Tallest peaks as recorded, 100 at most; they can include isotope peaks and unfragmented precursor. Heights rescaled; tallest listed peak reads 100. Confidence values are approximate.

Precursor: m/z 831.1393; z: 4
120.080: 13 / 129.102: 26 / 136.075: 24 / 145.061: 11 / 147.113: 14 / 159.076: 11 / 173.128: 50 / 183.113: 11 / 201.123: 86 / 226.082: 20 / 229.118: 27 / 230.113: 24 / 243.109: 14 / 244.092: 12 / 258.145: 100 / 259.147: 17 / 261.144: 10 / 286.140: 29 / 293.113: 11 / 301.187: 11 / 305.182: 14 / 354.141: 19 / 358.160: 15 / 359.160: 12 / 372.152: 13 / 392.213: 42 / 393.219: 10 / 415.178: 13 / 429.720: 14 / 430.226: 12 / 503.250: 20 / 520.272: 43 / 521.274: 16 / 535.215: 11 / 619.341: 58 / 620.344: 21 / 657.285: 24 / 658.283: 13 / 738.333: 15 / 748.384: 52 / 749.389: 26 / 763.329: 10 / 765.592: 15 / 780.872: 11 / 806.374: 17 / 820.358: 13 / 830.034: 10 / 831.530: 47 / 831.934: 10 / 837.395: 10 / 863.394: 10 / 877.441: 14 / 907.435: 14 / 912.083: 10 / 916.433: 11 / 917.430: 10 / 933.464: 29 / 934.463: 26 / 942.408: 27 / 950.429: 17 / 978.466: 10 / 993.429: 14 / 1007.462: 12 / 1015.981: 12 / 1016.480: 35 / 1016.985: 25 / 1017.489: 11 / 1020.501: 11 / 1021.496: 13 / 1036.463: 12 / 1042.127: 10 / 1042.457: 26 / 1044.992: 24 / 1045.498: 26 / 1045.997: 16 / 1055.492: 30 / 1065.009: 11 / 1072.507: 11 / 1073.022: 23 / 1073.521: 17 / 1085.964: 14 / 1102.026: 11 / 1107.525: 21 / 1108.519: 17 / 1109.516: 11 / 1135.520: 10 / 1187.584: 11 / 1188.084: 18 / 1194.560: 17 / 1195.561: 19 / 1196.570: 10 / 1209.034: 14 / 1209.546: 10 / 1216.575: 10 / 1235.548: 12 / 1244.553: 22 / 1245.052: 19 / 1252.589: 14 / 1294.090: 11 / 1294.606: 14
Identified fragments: y1 = 147.11 | y3 = 305.18 | y4 = 392.21 | y5 = 520.27 | y6 = 619.34 | y7 = 748.38 | y9 = 933.46 | y10 = 1020.50 | y11 = 1107.53 | y12 = 1194.56 | y19++ = 1015.98 | b2 = 286.14 | b3 = 415.18 | b5 = 657.29 | b15++ = 950.43 | y1-H2O = 129.10 | y2-NH3 = 201.12 | y5-NH3 = 503.25 | y8-H2O++ = 429.72 | y9-NH3 = 916.43 | y19-NH3++ = 1007.46 | b17-H2O++ = 1055.49 | a1 = 145.06 | a2 = 258.15 | int SA = 159.08 | int EN-H2O = 226.08 | int EV = 229.12 | int TQ = 230.11 | int NQ = 243.11 | int EN = 244.09 | int YE = 293.11 | int ENQ-H2O = 354.14 | int ENQ = 372.15 | int ENQY = 535.22 | imm(Y) = 136.08 | a2 M+1 = 259.15 | y4 M+1 = 393.22 | y8-H2O++ M+1 = 430.23 | y5 M+1 = 521.27 | y6 M+1 = 620.34 | b5 M+1 = 658.28 | y7 M+1 = 749.39 | y9-NH3 M+1 = 917.43 | y9 M+1 = 934.46 | y10 M+1 = 1021.50 | y11 M+1 = 1108.52 | y11 M+2 = 1109.52 | y12 M+1 = 1195.56 | y12 M+2 = 1196.57
Top hit: D[Carbamidomethyl]IENQYETQITQIEHEVSSSGQEVQSSAK (long shot, 20%); else [Carbamidomethyl]-DIENQYETQITQIEHEVSSSGQEVQSSAK (long shot, 20%); else DIE[Carbamidomethyl]NQYETQITQIEHEVSSSGQEVQSSAK (long shot, 15%); else DIENQYE[Carbamidomethyl]TQITQIEHEVSSSGQEVQSSAK (long shot, 15%); else anything else (long shot, 30%)
Measured neutral mass: 3320.528 Da

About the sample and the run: The sample was obtained from Mus musculus. Sample conditions: material: keratinocytes; genotype: Cre-inducible TurboID-MAP3K1 transgenic. enzyme=trypsin. Instrument: Orbitrap Eclipse, HCD.